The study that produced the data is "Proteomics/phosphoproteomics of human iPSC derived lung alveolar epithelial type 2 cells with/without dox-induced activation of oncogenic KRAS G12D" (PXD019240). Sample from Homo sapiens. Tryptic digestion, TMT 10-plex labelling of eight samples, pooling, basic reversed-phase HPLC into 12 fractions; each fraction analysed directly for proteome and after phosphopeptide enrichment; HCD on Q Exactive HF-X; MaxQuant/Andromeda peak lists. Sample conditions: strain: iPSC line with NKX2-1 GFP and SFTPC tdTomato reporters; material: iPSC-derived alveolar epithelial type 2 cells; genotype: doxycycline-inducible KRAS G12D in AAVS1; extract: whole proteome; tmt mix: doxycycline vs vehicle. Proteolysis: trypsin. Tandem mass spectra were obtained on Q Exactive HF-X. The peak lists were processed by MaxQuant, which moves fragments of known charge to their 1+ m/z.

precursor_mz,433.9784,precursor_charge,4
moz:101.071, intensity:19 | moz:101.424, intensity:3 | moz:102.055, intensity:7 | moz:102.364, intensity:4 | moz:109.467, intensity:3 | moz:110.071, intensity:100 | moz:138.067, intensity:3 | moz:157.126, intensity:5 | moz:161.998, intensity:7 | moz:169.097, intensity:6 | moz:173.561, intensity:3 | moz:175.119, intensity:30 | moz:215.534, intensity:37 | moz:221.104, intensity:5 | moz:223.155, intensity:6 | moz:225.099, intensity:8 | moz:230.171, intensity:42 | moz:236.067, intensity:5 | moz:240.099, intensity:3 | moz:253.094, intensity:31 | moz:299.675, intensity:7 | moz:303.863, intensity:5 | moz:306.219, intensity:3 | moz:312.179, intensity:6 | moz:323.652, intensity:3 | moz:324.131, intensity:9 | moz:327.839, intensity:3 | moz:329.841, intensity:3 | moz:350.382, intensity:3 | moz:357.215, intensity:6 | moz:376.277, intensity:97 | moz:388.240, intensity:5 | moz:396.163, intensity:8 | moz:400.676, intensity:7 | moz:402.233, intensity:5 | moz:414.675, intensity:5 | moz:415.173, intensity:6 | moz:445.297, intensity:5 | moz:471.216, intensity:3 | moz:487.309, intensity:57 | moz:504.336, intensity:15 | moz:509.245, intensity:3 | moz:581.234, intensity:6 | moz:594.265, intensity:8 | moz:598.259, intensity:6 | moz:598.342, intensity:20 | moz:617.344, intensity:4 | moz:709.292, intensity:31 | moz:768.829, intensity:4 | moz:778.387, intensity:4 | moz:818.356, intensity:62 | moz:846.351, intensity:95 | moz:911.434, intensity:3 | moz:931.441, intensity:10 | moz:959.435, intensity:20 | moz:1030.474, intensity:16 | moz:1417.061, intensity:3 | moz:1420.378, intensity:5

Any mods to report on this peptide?
Yes, list a TMT 6/10/11-plex tag on K13.

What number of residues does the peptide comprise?
13 residues in total.

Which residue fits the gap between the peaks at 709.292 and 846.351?
The difference is 137.059, which corresponds to histidine (H), residue mass 137.059.

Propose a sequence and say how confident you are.
DHAEQQHIAAQQK(tmt)
Certainty: 99%

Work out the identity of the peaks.
- 110.071: immonium H
- 376.277: y1
- 846.351: b7
- 818.356: a7
- 487.309: y2-NH3
- 230.171: tag ion
- 253.094: b2
- 709.292: b6
- 959.435: b8
- 101.071: immonium Q
- 1030.474: b9
- 504.336: y2
- 931.441: a8
- 324.131: b3
- 225.099: a2
- 102.055: immonium E
- 581.234: b5
- 414.675: b7-H2O^2+
- 471.216: b8-H2O^2+

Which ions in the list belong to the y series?
y1 and y2.

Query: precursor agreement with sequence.
The error is -0.6 ppm, given a calculated m/z of 433.9787.

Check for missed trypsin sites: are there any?
The peptide contains none.